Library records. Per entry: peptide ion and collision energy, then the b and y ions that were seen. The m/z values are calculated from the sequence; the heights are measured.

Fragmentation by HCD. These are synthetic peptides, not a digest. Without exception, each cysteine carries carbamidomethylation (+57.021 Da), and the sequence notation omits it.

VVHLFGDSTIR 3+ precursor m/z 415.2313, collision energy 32
175.119|629 = y1
195.129|30 = y3²⁺
199.144|40 = b2
238.645|20 = y4²⁺
288.203|679 = y2
296.158|20 = y5²⁺
336.203|999 = b3
384.706|10 = b7²⁺
389.251|659 = y3
449.287|240 = b4
476.283|859 = y4
523.275|90 = y9²⁺
572.809|20 = y10²⁺
591.310|220 = y5
596.355|80 = b5
648.331|350 = y6
653.377|90 = b6
795.400|180 = y7
855.436|10 = b8
908.484|190 = y8

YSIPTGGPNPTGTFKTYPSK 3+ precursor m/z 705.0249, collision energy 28
147.113|20 = y1
251.103|130 = b2
331.198|120 = y3
494.261|30 = y4
595.309|20 = y5
613.824|40 = y11²⁺
719.372|40 = y13²⁺
747.883|40 = y14²⁺
776.394|180 = y15²⁺
826.918|120 = y16²⁺
875.444|999 = y17²⁺
931.986|30 = y18²⁺
1028.541|40 = y9
1226.642|50 = y11

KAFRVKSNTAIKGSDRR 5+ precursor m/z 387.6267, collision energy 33
166.114|270 = y2²⁺
175.119|480 = y1
223.627|50 = y3²⁺
240.137|10 = y6³⁺
267.143|20 = y4²⁺
277.831|40 = y7³⁺
295.654|420 = y5²⁺
301.510|40 = y8³⁺
301.692|20 = b5²⁺
331.220|230 = y2
335.193|60 = y9³⁺
359.701|999 = y6²⁺
402.218|40 = y11³⁺
416.243|919 = y7²⁺
444.916|20 = y12³⁺
451.762|519 = y8²⁺
466.277|50 = b8²⁺
502.286|190 = y9²⁺
516.801|30 = b9²⁺
529.973|20 = y14³⁺
533.279|20 = y4
535.302|50 = b15³⁺
552.320|50 = b10²⁺
559.307|90 = y10²⁺
578.996|40 = y15³⁺
590.300|80 = y5
602.377|120 = b5
602.823|90 = y11²⁺
716.405|20 = y13²⁺

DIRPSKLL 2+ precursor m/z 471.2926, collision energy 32
132.102|150 = y1
229.118|50 = b2
245.186|220 = y2
349.203|30 = b6²⁺
357.237|50 = y6²⁺
385.219|210 = b3
405.745|519 = b7²⁺
413.779|230 = y7²⁺
557.366|30 = y5
569.304|140 = b5
697.399|999 = b6
713.467|60 = y6
810.483|140 = b7

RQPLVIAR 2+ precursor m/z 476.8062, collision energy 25
175.119|809 = y1
248.156|40 = b4²⁺
285.167|170 = b2
297.690|40 = b5²⁺
354.232|60 = b6²⁺
594.372|350 = b5
668.445|669 = y6
707.456|320 = b6
778.493|839 = b7
796.504|999 = y7

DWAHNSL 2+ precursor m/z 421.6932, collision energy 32
110.071|739 = immonium H
132.102|619 = y1
219.134|290 = y2
302.114|390 = b2
312.630|30 = b5²⁺
333.177|180 = y3
364.180|50 = y6²⁺
373.151|40 = b3
470.236|470 = y4
510.210|270 = b4
541.273|999 = y5
624.253|240 = b5
711.284|150 = b6

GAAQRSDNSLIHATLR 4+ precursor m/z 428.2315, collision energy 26
129.066|110 = b2
175.119|20 = y1
200.103|20 = b3
299.177|190 = y5²⁺
355.719|60 = y6²⁺
389.251|40 = y3
412.261|20 = y7²⁺
455.777|30 = y8²⁺
460.288|170 = y4
461.588|50 = y12³⁺
504.274|270 = y13³⁺
512.799|40 = y9²⁺
527.953|999 = y14³⁺
551.632|20 = y15³⁺
597.347|250 = y5
710.431|90 = y6

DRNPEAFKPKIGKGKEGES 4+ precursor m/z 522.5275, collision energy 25
106.050|285 = y1
306.640|214 = b5²⁺
342.159|71 = b6²⁺
367.688|143 = y7²⁺
386.178|500 = b3
396.198|143 = y8²⁺
432.907|71 = b11³⁺
452.740|143 = y9²⁺
468.933|214 = y13³⁺
492.612|999 = y14³⁺
494.612|571 = b13³⁺
565.314|928 = y11²⁺
567.977|143 = y16³⁺
592.315|357 = b10²⁺
606.273|357 = y6
612.274|500 = b5
629.362|214 = y12²⁺
648.857|143 = b11²⁺
661.353|500 = b18³⁺
683.311|285 = b6
702.896|357 = y13²⁺
738.414|571 = y14²⁺
791.389|71 = y8
830.379|214 = b7

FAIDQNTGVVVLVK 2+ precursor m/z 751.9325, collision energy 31
147.113|230 = y1
219.113|999 = b2
246.181|230 = y2
332.197|140 = b3
359.265|300 = y3
447.224|170 = b4
458.334|290 = y4
528.824|60 = y10²⁺
557.402|270 = y5
575.282|40 = b5
586.338|10 = y11²⁺
642.880|20 = y12²⁺
656.471|70 = y6
713.492|410 = y7
814.540|400 = y8
928.583|519 = y9
946.463|40 = b9
1045.531|50 = b10
1056.641|280 = y10
1144.600|50 = b11
1171.668|899 = y11
1284.752|160 = y12

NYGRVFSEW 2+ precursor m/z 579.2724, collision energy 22
205.097|999 = y1
278.114|270 = b2
334.140|90 = y2
335.135|20 = b3
412.706|20 = b7²⁺
421.172|140 = y3
477.227|110 = b8²⁺
491.236|70 = b4
522.251|120 = y8²⁺
568.240|60 = y4
590.305|120 = b5
667.309|20 = y5
737.373|320 = b6
823.410|30 = y6
824.405|210 = b7
880.431|769 = y7
953.448|979 = b8
1043.495|30 = y8

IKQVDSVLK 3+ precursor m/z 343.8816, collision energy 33
147.113|999 = y1
242.186|290 = b2
260.197|869 = y2
359.265|80 = y3
370.245|160 = b3
446.297|250 = y4
458.777|50 = y8²⁺
469.313|80 = b4
561.324|130 = y5
660.393|120 = y6
671.372|20 = b6
770.441|30 = b7
788.451|70 = y7

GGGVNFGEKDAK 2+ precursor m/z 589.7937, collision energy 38
115.050|120 = b2
147.113|390 = y1
172.072|509 = b3
218.150|999 = y2
271.140|300 = b4
333.177|410 = y3
385.183|60 = b5
397.706|80 = y7²⁺
423.709|30 = b9²⁺
454.727|100 = y8²⁺
461.272|420 = y4
504.261|50 = y9²⁺
532.251|70 = b6
532.772|30 = y10²⁺
561.283|30 = y11²⁺
589.273|20 = b7
590.314|150 = y5
647.336|929 = y6
718.315|20 = b8
794.404|619 = y7
846.410|30 = b9
908.447|639 = y8
961.437|120 = b10
1007.516|20 = y9
1032.474|30 = b11
1064.537|30 = y10

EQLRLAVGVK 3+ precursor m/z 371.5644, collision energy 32
147.113|999 = y1
201.639|24 = y4²⁺
246.181|207 = y2
258.108|24 = b2
303.203|646 = y3
371.750|317 = y7²⁺
402.271|475 = y4
428.292|268 = y8²⁺
473.308|158 = y5
492.322|24 = y9²⁺
527.294|24 = b4
586.392|61 = y6
711.415|12 = b6
867.505|24 = b8